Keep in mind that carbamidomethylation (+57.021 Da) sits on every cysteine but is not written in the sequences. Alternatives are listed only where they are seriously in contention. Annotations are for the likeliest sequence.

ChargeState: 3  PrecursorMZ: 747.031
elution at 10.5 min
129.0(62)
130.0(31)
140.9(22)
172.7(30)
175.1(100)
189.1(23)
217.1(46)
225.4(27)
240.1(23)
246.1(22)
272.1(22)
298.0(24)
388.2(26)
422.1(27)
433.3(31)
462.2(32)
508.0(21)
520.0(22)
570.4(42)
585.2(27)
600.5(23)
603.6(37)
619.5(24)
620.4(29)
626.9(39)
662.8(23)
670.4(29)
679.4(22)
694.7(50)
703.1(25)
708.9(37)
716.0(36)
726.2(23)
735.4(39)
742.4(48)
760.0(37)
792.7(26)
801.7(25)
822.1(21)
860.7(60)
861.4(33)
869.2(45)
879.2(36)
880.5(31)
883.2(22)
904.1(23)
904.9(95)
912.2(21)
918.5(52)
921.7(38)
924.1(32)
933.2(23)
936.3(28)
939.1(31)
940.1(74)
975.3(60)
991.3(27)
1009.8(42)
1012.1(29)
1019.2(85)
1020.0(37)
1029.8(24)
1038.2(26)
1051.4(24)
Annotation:
y1 +R: 175.1
y2 +A: 246.1
y13²⁺: 760.0
y15²⁺ +TT: 860.7
y16³⁺ +S: 603.6
y17²⁺ +A: 940.1
y19²⁺ +SA: 1019.2
b7: 620.4
b10 +TTN: 936.3
b3-H2O: 272.1
First choice: TTSAASTTTNSQNKEEQTIAR, secure, 99%
PTMs: none; Calculated monoisotopic mass: 2238.0724 Da; Bonds covered: 9 of 20; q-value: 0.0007; Source protein: Obelus (obe, Q9VF56); Position in protein: 32-52; Measured neutral mass: 2238.071 Da; Order taken from the database: S3-A4, T9-N10, S11-I19

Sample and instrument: Species in the dataset: Drosophila melanogaster and Homo sapiens. Experimental condition: strain: S2. Proteolysis: trypsin. Instrument for these spectra: Orbitrap Fusion. Fragment tolerance: 0.5 m/z.